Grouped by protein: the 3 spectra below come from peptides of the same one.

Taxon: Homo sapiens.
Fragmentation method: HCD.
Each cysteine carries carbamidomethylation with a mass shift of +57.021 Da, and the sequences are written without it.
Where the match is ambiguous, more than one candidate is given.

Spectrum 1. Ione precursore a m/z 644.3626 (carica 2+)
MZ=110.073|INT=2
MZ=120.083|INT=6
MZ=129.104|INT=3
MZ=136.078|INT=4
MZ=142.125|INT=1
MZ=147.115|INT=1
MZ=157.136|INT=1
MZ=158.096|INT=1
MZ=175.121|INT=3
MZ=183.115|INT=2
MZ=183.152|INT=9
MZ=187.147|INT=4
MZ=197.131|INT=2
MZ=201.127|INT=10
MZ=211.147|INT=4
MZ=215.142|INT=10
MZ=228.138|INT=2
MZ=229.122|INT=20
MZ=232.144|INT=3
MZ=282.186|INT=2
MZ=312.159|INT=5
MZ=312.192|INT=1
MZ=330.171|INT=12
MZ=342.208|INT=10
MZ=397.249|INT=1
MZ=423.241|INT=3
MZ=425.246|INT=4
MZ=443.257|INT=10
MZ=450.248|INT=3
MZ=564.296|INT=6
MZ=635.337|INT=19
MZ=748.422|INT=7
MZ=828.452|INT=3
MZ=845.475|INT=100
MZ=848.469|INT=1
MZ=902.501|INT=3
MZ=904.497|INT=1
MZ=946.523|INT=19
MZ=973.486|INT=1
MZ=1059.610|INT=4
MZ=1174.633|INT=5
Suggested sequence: IDITPIANAFGR
Estimated confidence: 99%
Other possibilities: n/a
Marked peaks: 175.121 y1, 232.144 y2, 450.248 y4, 564.296 y5, 635.337 y6, 748.422 y7, 845.475 y8, 423.241 y8^2+, 946.523 y9, 1059.610 y10, 1174.633 y11, 229.122 b2, 342.208 b3, 443.257 b4, 158.096 y1-NH3, 828.452 y8-NH3, 425.246 b4-H2O, 201.127 a2, 183.152 int PI-CO, 187.147 int IT-CO, 197.131 int IT-H2O, 211.147 int PI, 215.142 int IT, 282.186 int PIA, 312.159 int DIT-H2O, 330.171 int DIT, 120.083 imm(F)

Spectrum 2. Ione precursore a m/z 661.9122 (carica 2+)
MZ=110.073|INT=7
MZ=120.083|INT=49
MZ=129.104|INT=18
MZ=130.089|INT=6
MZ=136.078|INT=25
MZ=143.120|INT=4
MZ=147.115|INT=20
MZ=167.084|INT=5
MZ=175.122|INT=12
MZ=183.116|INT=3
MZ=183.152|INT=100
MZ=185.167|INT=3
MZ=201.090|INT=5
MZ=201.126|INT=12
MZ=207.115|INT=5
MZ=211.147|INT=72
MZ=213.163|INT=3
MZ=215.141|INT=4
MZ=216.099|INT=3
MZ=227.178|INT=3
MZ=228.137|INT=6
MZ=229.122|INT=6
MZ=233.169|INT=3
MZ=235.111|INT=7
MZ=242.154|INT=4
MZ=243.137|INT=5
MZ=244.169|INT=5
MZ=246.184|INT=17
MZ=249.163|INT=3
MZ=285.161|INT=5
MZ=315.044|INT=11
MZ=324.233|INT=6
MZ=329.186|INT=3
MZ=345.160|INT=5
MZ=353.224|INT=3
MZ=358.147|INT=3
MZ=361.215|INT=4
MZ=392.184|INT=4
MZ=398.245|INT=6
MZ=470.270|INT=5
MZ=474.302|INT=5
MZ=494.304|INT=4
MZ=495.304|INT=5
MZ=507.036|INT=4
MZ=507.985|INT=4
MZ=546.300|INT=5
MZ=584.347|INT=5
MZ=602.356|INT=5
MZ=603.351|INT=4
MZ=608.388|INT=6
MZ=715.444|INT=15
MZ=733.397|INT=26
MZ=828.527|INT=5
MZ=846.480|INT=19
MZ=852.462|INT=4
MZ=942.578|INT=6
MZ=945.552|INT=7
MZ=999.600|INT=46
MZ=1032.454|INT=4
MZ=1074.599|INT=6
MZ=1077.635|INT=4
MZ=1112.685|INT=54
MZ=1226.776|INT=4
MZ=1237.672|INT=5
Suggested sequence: PIIGNILQLDVK
Estimated confidence: 99%
Other possibilities: n/a
Marked peaks: 147.115 y1, 246.184 y2, 361.215 y3, 474.302 y4, 602.356 y5, 715.444 y6, 828.527 y7, 942.578 y8, 999.600 y9, 1112.685 y10, 211.147 b2, 324.233 b3, 495.304 b5, 608.388 b6, 1077.635 b10, 129.104 y1-H2O, 130.089 y1-NH3, 584.347 y5-H2O, 183.152 a2, 201.126 int LD-CO, 227.178 int II, 228.137 int NI, 229.122 int LD, 242.154 int LQ, 285.161 int IGN, 398.245 int IIGN, 470.270 int LQLD

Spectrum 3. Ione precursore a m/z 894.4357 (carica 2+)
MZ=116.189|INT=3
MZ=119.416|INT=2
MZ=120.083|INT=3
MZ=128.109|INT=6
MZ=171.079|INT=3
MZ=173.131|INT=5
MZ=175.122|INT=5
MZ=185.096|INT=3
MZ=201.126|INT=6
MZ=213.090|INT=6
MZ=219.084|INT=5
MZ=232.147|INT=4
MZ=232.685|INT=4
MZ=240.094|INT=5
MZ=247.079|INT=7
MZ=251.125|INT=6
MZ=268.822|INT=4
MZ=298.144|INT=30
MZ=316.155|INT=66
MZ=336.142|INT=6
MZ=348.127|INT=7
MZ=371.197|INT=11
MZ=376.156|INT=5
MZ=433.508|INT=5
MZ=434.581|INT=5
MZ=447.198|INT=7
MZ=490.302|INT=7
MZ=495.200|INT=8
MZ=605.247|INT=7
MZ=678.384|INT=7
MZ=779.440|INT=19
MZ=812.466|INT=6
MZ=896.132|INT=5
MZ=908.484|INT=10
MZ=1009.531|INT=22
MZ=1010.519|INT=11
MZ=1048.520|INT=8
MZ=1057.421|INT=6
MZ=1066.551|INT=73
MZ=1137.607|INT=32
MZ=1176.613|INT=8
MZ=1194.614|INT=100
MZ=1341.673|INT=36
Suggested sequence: VTDMFGAGTETTSTTLR
Estimated confidence: 99%
Other possibilities: n/a
Marked peaks: 175.122 y1, 490.302 y4, 678.384 y6, 779.440 y7, 908.484 y8, 1009.531 y9, 1066.551 y10, 1194.614 y12, 1341.673 y13, 201.126 b2, 316.155 b3, 447.198 b4, 1176.613 y12-H2O, 298.144 b3-H2O, 173.131 a2, 219.084 int DM-CO, 247.079 int DM, 336.142 int MFG, 348.127 int TDM, 495.200 int TDMF, 120.083 imm(F)

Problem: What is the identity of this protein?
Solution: Cytochrome P450 2C18 (CYP2C18, P33260).

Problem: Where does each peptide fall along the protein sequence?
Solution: PIIGNILQLDVK (37-48), VTDMFGAGTETTSTTLR (291-307), IDITPIANAFGR (467-478).

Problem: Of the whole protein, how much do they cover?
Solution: The sequence coverage is 41 of 490 residues, equal to 8%.